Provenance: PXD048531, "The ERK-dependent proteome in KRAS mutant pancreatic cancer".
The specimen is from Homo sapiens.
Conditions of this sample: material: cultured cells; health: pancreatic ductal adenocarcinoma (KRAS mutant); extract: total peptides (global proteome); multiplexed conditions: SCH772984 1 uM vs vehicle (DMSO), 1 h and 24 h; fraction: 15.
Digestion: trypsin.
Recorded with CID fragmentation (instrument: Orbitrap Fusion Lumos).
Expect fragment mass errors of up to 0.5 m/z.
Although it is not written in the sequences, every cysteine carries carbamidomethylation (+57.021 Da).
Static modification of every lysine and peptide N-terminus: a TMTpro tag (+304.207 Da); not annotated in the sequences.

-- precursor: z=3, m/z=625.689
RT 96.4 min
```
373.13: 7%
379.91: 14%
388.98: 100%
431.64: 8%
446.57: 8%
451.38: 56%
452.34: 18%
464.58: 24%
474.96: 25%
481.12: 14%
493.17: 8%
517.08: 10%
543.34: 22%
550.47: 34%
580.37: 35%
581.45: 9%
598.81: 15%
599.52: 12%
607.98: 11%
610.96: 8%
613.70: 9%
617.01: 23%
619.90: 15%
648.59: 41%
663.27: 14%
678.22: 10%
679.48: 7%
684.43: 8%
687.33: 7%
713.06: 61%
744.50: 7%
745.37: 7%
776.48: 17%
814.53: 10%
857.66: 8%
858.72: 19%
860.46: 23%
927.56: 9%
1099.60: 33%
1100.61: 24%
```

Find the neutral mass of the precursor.
Applying (m/z − 1.00728) × 3 yields 1874.045 Da.

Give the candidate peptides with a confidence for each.
FSQFLGDPVEK
Match confidence: 99%
Competing matches: none found

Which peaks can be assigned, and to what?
{"y1": 451.38, "y2": 580.37, "y3": 679.48, "y4": 776.48, "y4^2": 388.98, "y5^2": 446.57, "y6^2": 474.96, "b4": 814.53, "b5": 927.56, "b5^2": 464.58, "b7": 1099.60, "b7^2": 550.47, "b8^2": 598.81, "b9^2": 648.59, "b10^2": 713.06, "prec-H2O^3": 619.90, "y2 isotope": 581.45, "b7 isotope": 1100.61}

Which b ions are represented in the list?
b4, b5, b7, b8, b9 and b10.

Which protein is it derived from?
EF-hand calcium-binding domain-containing protein 14 (EFCAB14, O75071), residues 411 to 421.

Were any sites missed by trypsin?
No site was missed.